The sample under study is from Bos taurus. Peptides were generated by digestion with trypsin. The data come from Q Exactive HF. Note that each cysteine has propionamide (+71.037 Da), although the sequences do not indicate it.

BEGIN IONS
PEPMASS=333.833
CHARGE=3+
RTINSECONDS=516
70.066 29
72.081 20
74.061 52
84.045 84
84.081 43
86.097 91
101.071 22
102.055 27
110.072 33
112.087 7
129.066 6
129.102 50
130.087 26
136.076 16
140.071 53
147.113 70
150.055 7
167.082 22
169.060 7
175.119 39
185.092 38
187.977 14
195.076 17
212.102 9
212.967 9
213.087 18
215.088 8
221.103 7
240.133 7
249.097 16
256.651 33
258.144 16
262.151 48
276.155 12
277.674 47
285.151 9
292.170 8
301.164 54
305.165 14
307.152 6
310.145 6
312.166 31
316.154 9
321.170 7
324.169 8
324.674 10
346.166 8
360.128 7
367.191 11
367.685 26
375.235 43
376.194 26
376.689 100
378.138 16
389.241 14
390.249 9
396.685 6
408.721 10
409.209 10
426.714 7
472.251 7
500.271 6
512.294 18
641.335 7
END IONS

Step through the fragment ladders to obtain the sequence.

From precursor m/z 333.833 and charge 3+, the neutral mass comes to 998.477 Da.

y series, C-terminal residue first, counted from water plus a proton (19.018):
y1 175.119: +156.101 = R
y2 262.151: +87.032 = S
y3 375.235: +113.084 = L/I
y4 512.294: +137.059 = H
y5 641.335: +129.041 = E
Final y -> MH+: 358.15 = residues left unassigned

From these steps alone: [358.15]EHLSR. L is written for L/I.

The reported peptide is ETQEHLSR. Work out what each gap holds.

Gap 358.15 -> ETQ (358.149)
Its calculated mass is 998.478 Da, and the precursor gives 998.477.

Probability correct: 99%
Identified fragments:
y1	175.119
y2	262.151
y3	375.235
y4	512.294
y4++	256.651
y5	641.335
y5++	321.170
y5-H2O++	312.166
y6-H2O++	376.194
y6-NH3++	376.689
b2-H2O	213.087
a1	102.055
imm T	74.061
imm E-H2O	84.045
imm L/I	86.097
imm Q	101.071
imm H	110.072
imm R-NH3	112.087